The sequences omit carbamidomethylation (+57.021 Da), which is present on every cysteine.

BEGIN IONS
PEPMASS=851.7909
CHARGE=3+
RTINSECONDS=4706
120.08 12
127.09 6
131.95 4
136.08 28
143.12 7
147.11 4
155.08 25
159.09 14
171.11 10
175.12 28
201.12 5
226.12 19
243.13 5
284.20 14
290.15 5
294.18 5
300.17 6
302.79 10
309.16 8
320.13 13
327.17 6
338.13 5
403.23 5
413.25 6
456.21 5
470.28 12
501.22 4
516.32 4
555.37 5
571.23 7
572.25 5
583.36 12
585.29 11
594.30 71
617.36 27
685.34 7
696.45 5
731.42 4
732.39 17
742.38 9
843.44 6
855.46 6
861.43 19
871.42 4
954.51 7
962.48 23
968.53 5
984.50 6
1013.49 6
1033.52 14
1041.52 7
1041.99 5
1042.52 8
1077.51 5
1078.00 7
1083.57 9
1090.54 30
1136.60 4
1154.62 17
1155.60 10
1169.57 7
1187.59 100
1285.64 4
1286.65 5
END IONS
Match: GLLWLLEEEALVPGATEDTLLDR
How sure: firm
Mods: none
Formula: C115H185N27O38
Theoretical neutral mass: 2552.3374 Da
Intensity explained: 71%
Cleavages seen: 18 of 22
Observed mass: 2552.351 Da
Order not fixed by the main ion series: G1-L2, L11-V12
What each peak is: int. PG-CO 127.09 | a2 143.12 | int. PG 155.08 | Imm-W 159.09 | b2 171.11 | y1 175.12 | int. PGA 226.12 | int. LE 243.13 | b3 284.20 | y2 290.15 | int. LW 300.17 | int. PGAT 327.17 | y3 403.23 | int. PGATE 456.21 | b4 470.28 | int. LEEE 501.22 | y4 516.32 | a5 555.37 | int. PGATED 571.23 | b5 583.36 | y11-H2O++ 585.29 | y11++ 594.30 | y5 617.36 | b6 696.45 | y6 732.39 | y7 861.43 | y8 962.48 | y9 1033.52 | b9 1083.57 | y10 1090.54 | b10-H2O 1136.60 | b10 1154.62 | y11 1187.59

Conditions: Species listed for the study: Mus musculus and Rattus norvegicus. Protease for the digest: trypsin. Spectra were acquired by HCD fragmentation.